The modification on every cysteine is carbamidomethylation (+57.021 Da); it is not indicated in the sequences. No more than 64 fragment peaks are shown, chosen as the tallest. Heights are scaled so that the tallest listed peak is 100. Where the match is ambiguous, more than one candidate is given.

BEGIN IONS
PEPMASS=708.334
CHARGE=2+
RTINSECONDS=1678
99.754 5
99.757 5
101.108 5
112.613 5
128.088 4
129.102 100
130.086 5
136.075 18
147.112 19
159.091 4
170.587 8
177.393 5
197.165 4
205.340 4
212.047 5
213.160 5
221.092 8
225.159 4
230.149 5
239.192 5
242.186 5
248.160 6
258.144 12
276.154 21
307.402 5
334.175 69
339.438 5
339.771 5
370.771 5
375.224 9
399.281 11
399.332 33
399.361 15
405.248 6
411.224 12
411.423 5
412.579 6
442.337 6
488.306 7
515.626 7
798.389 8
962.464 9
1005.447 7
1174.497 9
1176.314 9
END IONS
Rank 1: KICTDCNIYTK [99%]
PTMs: only the fixed ones
Chemical formula: C59H98N16O20S2
Theoretical neutral mass: 1414.6585 Da
Share of listed intensity explained: 36%
Cleavages seen: 4 of 10
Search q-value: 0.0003
Taxon: Schistosoma mansoni
Measured neutral mass: 1414.653 Da
Order not fixed by the main ion series: K1-I2, C3-I8
Peaks accounted for:
101.108 a(1)+
129.102 y(1)-H2O+
130.086 y(1)-NH3+
136.075 imm(Y)
147.112 y(1)+
225.159 b(2)-NH3+
230.149 y(2)-H2O+
242.186 b(2)+
248.160 y(2)+
411.224 y(3)+
1005.447 b(8)+

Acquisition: Origin (species): Schistosoma mansoni. Conditions of this sample: material: esophageal fragment of adult worm; time: adult, 45 days after mouse infection. The protein sample was treated with trypsin for digestion. Spectrometer: Q Exactive HF.